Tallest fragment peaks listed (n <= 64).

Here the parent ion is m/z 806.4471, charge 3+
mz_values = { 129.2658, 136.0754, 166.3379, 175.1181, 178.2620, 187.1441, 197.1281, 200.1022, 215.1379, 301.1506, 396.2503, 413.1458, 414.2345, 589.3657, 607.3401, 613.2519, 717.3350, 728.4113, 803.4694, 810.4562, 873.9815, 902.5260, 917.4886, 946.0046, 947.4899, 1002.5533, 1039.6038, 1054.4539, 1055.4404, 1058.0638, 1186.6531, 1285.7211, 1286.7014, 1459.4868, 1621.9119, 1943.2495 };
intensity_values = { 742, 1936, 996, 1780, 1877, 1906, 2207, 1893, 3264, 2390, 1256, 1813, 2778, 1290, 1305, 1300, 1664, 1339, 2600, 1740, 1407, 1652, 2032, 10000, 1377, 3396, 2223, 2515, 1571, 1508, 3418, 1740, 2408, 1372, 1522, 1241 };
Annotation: 175.1181 -> y1 +R, 589.3657 -> y5, 803.4694 -> y7 +VD, 902.5260 -> y8 +V, 1186.6531 -> y10 +FH, 1285.7211 -> y11 +V, 728.4113 -> y13²⁺ +GL, 873.9815 -> y16²⁺ +GAY, 917.4886 -> y17²⁺ +S, 946.0046 -> y18²⁺ +G, 1002.5533 -> y19²⁺ +I, 215.1379 -> b2 +IT, 414.2345 -> b4 +AQ, 1058.0638 -> y20-NH3²⁺, 197.1281 -> b2-H2O, 187.1441 -> a2, 200.1022 -> int AQ, 301.1506 -> int TAQ, 136.0754 -> imm. Y
Candidate: ITAQIGSGAYGLVFHVVDILTSR (high)
Mods: none | Monoisotopic mass: 2416.3114 Da | Error: +3.3 ppm | Bonds covered: 12 of 22 | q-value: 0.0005 | Observed mass: 2416.319 Da | Residues the ladder does not order: I1-T2, A3-Q4, G8-Y10, G11-L12, F14-H15, V17-D18, I19-S22

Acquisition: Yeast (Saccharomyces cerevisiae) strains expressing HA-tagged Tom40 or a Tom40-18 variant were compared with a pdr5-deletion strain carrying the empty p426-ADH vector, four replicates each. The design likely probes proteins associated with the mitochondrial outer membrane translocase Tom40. Recorded for this sample: organism: Saccharomyces cerevisiae. Peptides were generated by digestion with trypsin. Acquired with HCD fragmentation.